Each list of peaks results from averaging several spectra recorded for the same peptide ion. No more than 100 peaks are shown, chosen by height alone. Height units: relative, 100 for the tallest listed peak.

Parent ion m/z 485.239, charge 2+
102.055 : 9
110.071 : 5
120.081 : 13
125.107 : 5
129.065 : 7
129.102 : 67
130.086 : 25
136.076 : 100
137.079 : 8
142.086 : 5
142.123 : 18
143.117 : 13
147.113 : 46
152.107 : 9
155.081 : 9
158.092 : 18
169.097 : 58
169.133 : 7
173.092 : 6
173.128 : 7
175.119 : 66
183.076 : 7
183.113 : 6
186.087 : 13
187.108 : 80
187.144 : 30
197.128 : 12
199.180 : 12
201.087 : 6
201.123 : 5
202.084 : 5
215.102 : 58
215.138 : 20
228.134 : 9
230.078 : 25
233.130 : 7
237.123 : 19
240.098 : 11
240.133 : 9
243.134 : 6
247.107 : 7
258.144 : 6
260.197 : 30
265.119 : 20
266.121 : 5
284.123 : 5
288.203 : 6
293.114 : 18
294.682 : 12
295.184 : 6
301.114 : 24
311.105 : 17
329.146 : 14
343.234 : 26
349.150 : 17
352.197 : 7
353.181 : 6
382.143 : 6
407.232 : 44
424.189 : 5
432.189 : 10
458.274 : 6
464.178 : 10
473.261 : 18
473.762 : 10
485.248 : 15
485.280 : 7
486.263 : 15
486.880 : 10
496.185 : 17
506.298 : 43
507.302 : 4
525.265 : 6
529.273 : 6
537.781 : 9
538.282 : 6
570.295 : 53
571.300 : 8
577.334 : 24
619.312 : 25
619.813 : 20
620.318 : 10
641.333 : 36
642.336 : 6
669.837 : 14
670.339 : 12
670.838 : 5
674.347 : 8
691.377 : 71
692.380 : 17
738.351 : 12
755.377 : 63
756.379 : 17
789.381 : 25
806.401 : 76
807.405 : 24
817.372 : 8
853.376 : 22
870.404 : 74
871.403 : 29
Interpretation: VDNAYM[+15.9949]IK
Assignment confidence: very strong, 99%
Alternative assignments: none
Modified residues: oxidation on M6
Chemical formula: C42H68N10O14S
Share of listed intensity explained: 59%
Cleavages seen: 7 of 7
Protein match: Keratin, type II cytoskeletal 2 epidermal (KRT2, P35908)
Species: Homo sapiens
Stretches of unproven order: none
Ions assigned:
ion	m/z
y1-18	129.102
y1-17	130.086
Imm-Y	136.076
Imm-Y isotope	137.079
y1	147.113
a2	187.108
b2	215.102
y2	260.197
int DNA	301.114
b3	329.146
y3-64	343.234
int NAY	349.150
int AYM[+15.9949]	382.143
y3	407.232
int YM[+15.9949]I	424.189
int DNAY	464.178
int NAYM[+15.9949]	496.185
y4-64	506.298
y4-64 isotope	507.302
y4	570.295
y4 isotope	571.300
y5-64	577.334
y5	641.333
y5 isotope	642.336
y6-64	691.377
y6-64 isotope	692.380
y6-17	738.351
y6	755.377
y6 isotope	756.379
y7-64	806.401
y7-64 isotope	807.405
y7-17	853.376
y7	870.404
y7 isotope	871.403

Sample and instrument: Sample organism: Homo sapiens. The fragments were produced by HCD.